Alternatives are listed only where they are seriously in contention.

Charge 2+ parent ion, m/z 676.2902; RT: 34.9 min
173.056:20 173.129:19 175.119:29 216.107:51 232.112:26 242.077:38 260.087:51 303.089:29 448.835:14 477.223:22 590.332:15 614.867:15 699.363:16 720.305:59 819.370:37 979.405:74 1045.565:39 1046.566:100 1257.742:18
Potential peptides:
* DGSIC[Carbamidomethyl]VNEAC[Carbamidomethyl]AR: firm, 99%
Formula: C51H86N18O21S2
Mass error: +0.2 ppm
Share of listed intensity explained: 49%
Bond coverage: 7 of 11
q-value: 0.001
Protein: Uncharacterized protein (KXV57_004809, A0A8H4IER3)
Residues: 258-269
Assignments: 175.119 [y1], 477.223 [y4], 720.305 [y6], 819.370 [y7], 979.405 [y8], 173.056 [b2], 260.087 [b3], 242.077 [b3-18]

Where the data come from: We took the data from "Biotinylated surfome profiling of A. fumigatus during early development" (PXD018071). Species: Aspergillus fumigatus CEA10. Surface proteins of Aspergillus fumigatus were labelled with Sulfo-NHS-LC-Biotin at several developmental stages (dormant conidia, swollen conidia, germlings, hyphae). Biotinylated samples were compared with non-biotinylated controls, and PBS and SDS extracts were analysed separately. Sample conditions: strain: CEA10; extract: SDS buffer extract. Enzymatic digestion was performed using trypsin. Instrument for these spectra: Q Exactive HF.